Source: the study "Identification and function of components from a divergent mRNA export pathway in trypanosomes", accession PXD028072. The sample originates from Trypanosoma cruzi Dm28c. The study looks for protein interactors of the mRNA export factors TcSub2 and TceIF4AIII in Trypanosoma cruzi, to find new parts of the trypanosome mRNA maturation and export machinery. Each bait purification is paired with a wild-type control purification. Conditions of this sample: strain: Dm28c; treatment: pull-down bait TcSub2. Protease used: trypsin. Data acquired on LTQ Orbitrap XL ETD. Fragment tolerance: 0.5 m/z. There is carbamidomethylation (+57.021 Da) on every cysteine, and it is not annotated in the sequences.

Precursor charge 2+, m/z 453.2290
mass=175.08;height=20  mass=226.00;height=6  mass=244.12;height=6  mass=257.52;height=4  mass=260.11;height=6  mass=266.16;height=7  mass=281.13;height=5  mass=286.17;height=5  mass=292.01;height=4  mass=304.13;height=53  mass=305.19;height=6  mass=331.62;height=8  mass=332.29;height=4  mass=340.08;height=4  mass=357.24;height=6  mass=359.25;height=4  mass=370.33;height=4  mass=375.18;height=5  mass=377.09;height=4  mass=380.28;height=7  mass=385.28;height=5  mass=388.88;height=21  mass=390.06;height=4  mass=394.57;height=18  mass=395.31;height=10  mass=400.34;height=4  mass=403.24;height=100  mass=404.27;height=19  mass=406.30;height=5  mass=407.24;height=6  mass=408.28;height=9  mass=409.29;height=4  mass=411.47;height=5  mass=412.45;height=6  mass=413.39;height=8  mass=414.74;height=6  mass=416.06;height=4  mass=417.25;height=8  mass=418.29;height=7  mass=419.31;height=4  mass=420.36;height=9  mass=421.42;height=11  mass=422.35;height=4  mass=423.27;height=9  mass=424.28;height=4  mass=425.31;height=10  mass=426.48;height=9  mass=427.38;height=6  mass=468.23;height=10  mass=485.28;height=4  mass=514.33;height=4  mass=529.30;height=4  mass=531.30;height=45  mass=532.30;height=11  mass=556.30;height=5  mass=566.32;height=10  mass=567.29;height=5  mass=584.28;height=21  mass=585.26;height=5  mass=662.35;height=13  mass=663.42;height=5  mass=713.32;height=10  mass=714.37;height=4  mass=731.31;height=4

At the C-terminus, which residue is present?
It is arginine (R).

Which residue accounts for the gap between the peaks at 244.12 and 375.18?
The spacing comes out at 131.06. That corresponds to methionine (M), residue mass 131.04.

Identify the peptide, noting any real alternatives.
ENMKVER
Chance of being right: 0.99

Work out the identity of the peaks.
175.08 (y1), 226.00 (b2-H2O), 244.12 (b2), 286.17 (y2-H2O), 304.13 (y2), 331.62 (y5^2+), 375.18 (b3), 388.88 (y6^2+), 403.24 (y3), 404.27 (y3 iso1), 485.28 (b4-H2O), 531.30 (y4), 532.30 (y4 iso1), 584.28 (b5-H2O), 662.35 (y5), 663.42 (y5 iso1), 713.32 (b6-H2O), 731.31 (b6)

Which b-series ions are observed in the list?
b2, b3 and b6.

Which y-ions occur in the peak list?
y1, y2, y3, y4, y5 and y6.

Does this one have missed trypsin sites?
Count: 1. Location: after K4.